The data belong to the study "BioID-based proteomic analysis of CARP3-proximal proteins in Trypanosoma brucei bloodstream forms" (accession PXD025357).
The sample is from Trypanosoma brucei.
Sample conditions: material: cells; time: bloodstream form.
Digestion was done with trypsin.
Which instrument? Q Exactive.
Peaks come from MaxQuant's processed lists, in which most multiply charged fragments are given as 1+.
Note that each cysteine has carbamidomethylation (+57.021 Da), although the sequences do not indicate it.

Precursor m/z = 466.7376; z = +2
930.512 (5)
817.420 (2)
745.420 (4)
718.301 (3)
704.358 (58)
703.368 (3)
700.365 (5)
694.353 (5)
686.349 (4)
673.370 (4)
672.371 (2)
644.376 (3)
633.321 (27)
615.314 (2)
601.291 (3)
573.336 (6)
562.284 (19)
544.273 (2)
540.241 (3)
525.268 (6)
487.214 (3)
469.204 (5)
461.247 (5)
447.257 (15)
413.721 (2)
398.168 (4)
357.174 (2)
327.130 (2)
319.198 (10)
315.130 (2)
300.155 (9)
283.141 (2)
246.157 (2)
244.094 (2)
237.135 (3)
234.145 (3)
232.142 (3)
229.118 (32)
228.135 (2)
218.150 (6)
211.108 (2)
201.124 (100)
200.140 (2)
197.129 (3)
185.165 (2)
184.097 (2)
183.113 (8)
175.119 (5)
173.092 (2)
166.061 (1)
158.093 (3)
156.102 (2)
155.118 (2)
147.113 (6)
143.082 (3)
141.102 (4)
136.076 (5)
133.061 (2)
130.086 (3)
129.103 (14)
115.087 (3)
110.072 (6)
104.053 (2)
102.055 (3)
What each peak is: y1 +K = 147.113 | y2 +A = 218.150 | y3 +T = 319.198 | y5 +GA = 447.257 | y6 +D = 562.284 | y7 +A = 633.321 | y8 +A = 704.358 | b2 +DL = 229.118 | b3 +A = 300.155 | y1-H2O = 129.103 | y1-NH3 = 130.086 | y2-H2O = 200.140 | y6-H2O = 544.273 | y7-H2O = 615.314 | y8-H2O = 686.349 | b2-H2O = 211.108 | a2 = 201.124 | AA-CO internal = 115.087 | AA internal = 143.082 | AT internal = 173.092 | ADG internal = 244.094 | AADG internal = 315.130
Rank 1: DLAADGATAK (prob. 0.99)
Molecular formula: C38H65N11O16
Precursor mass error: -0.5 ppm
Share of listed intensity explained: 70%
Cleavages seen: 7 of 9
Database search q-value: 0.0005
Source protein: Flagellar attachment zone protein 1 conserved domain-containing protein (1F7.250, Q586D0)
Organism: Trypanosoma brucei